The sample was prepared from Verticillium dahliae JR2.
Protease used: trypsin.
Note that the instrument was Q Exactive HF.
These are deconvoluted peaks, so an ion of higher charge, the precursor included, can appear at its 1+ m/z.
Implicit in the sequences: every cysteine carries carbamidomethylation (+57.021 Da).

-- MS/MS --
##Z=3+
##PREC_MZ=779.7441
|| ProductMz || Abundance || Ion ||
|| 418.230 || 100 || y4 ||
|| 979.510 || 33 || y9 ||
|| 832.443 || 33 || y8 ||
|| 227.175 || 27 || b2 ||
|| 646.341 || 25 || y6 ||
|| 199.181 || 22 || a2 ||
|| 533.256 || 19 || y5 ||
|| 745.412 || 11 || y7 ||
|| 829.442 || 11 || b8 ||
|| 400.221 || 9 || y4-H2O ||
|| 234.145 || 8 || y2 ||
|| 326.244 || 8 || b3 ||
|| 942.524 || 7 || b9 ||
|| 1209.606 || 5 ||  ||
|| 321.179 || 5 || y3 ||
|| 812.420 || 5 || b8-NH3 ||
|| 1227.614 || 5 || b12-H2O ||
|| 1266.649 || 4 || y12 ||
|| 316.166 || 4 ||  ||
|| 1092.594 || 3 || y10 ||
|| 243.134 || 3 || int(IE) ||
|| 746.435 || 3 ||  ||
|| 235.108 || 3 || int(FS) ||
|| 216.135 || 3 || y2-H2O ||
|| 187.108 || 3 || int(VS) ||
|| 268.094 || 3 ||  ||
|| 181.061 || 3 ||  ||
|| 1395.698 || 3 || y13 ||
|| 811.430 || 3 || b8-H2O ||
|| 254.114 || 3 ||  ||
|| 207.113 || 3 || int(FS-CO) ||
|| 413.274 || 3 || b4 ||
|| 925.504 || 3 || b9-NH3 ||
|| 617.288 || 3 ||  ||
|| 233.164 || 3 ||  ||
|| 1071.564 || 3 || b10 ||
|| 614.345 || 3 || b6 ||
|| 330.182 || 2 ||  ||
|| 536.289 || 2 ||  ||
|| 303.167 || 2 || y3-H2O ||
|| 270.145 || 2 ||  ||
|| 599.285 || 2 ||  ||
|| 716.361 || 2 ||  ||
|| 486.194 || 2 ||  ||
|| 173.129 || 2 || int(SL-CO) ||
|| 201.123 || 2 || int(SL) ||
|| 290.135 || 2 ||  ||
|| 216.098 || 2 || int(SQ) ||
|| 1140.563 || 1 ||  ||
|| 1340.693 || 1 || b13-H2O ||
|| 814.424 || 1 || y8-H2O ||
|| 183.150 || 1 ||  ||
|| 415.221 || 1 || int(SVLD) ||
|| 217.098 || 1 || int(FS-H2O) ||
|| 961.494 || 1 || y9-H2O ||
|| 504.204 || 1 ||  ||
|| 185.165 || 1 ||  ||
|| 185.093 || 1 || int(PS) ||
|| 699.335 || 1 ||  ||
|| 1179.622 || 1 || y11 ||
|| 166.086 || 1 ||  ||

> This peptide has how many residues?
The peptide has 22 residues.

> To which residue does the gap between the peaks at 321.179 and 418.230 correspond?
The spacing of 97.051 matches proline (P), whose residue mass is 97.053.

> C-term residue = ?
Lysine, K.

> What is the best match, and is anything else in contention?
LLVSSNSQIESSLFSVLDPSSK
Conf.: secure
Other candidates: none found